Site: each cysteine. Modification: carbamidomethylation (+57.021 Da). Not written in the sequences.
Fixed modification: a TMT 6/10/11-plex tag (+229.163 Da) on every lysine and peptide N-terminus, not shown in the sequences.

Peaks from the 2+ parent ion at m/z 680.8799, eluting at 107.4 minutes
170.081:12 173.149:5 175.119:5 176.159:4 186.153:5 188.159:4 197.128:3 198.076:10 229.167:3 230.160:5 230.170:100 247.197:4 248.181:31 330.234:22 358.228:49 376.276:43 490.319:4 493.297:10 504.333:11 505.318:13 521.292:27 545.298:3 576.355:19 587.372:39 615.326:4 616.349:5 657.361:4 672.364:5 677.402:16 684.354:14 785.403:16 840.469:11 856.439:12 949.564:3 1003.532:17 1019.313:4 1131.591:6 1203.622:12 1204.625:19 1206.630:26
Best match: QYYTAEK
Confidence in the match: 0.99
Not ruled out: none found
PTMs: only the fixed ones
Formula: C57[13C]8H99N11[15N]2O18
Monoisotopic mass: 1359.7440 Da
Error: +0.9 ppm
Matched intensity: 62%
Cleavages seen: 6 of 6
Protein match: SWI/SNF-related matrix-associated actin-dependent regulator of chromatin subfamily A containing DEAD/H box 1 (SMARCAD1, Q9H4L7)
Residues: 790-796
Measured neutral mass: 1359.745 Da
Order taken from the database: none
Peak identities: tag ion (230.170); b1 (358.228); y1 (376.276); b2 (521.292); a1 (330.234); y3 (576.355); y6 (1003.532); y4 (677.402); b4 (785.403); b3 (684.354); y2 (505.318); b5 (856.439); y5 (840.469); a2 (493.297); prec-NH3^2 (672.364)

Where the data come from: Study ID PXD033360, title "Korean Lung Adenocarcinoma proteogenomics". This one is from Homo sapiens. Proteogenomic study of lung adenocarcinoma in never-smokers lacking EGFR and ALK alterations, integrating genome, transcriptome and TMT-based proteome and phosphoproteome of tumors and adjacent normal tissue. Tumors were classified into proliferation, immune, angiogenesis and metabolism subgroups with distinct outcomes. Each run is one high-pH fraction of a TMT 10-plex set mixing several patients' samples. Experimental condition: material: lung tissue; clinical group: never-smoker lung adenocarcinoma without EGFR or ALK alteration; extract: tryptic peptides, high-pH reversed-phase fraction, global proteome; fraction: 17. enzyme=trypsin. Fragment spectra were generated by HCD and measured on Q Exactive.